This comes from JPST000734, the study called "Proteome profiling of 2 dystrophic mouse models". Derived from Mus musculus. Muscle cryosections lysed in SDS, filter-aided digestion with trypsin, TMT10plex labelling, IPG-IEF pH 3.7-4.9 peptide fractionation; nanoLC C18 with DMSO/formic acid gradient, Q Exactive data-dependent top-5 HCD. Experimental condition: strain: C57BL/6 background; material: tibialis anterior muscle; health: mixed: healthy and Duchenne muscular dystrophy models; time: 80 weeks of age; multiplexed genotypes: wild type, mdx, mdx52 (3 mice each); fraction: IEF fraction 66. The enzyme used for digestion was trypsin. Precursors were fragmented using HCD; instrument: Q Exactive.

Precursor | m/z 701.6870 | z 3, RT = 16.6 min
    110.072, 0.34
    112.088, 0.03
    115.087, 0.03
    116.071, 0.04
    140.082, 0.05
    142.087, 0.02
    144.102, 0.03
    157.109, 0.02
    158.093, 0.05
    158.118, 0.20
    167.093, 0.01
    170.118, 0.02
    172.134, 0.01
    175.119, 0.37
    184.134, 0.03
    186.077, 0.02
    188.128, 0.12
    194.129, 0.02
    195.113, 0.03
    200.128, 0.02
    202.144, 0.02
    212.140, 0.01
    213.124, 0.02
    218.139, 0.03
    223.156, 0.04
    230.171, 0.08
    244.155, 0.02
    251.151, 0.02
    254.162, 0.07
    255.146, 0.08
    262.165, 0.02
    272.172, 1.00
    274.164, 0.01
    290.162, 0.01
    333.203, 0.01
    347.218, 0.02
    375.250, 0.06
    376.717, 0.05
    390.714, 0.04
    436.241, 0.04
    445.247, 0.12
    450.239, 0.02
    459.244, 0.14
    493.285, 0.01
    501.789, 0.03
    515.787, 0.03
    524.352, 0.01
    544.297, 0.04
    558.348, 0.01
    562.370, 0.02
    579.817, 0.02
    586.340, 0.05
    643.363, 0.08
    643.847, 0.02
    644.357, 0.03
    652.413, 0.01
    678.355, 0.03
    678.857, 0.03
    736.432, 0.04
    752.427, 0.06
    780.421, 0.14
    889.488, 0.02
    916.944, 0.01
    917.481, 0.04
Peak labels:
110.072,imm(H)
112.088,imm(R-NH3)
157.109,y1-H2O+
158.093,y1-NH3+
175.119,y1+
223.156,HI-CO internal
230.171,tag ion
251.151,HI internal
254.162,y2-H2O+
255.146,y2-NH3+
272.172,y2+
390.714,b4++
450.239,b5-H2O++
459.244,b5++
515.787,b6++
544.297,b7++
558.348,a2+
579.817,b8++
586.340,b2+
643.363,b3+
643.847,b9++
678.355,b10-H2O++
678.857,b10-H2O++ M+1
752.427,a4+
780.421,b4+
889.488,a5+
917.481,b5+
Top candidate: [+229.1629]-QK[+100.0160]GHHIGAQSVEDDPR
Match confidence: probable, 90%
Modified residues: a TMT 6/10/11-plex tag on the N-terminus and succinylation on K2
Theoretical neutral mass: 2102.0344 Da
Matched intensity: 70%
Backbone bonds with an ion: 10 of 15
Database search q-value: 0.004
From protein: Nebulin (Neb, A0A571BF58)
Residues: 4011-4026
Protein's organism: Mus musculus
Neutral mass: 2102.039 Da